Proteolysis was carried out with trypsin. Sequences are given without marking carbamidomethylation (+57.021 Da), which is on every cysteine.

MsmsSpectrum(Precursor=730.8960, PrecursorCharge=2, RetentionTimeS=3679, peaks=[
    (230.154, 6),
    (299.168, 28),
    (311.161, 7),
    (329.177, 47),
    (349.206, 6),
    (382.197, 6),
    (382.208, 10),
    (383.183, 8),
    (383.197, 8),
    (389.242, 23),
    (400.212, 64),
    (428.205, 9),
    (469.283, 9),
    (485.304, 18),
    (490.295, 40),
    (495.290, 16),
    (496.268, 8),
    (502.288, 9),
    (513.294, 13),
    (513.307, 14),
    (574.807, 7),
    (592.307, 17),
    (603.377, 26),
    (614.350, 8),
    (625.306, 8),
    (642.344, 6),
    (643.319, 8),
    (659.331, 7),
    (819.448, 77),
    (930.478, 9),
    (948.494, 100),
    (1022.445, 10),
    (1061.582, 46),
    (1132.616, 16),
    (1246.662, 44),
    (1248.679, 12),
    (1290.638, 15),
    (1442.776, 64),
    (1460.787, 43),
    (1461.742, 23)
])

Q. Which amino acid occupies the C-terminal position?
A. The residue is arginine (R).

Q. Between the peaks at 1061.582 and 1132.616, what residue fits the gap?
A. Here the gap is 71.034, a match for alanine (A) with its residue mass of 71.037.

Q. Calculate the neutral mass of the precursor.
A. Applying (m/z − 1.00728) × 2 yields 1459.777 Da.

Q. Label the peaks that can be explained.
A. 389.242 y3 +TIR, 490.295 y4 +T, 603.377 y5 +L, 819.448 y7 +SE, 948.494 y8 +E, 1061.582 y9 +L, 1132.616 y10 +A, 1246.662 y11 +N, 329.177 b3 +TLN, 400.212 b4 +A, 513.307 b5 +L, 642.344 b6 +E, 930.478 y8-H2O, 382.208 b4-H2O, 383.197 b4-NH3, 495.290 b5-H2O, 496.268 b5-NH3, 625.306 b6-NH3, 485.304 a5, 614.350 a6, 1460.787 precursor, 299.168 int(LNA)

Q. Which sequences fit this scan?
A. TLNALESELTTIR
Match probability: 99%

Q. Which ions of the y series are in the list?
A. y3, y4, y5, y7, y8, y9, y10 and y11.

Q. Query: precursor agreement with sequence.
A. A theoretical m/z of 730.9014 puts the error at -7.4 ppm.

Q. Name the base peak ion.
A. The signal at m/z 948.494 is annotated y8: the last 8 residues (ESELTTIR), charge 1+.

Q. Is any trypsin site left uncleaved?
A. The peptide contains none.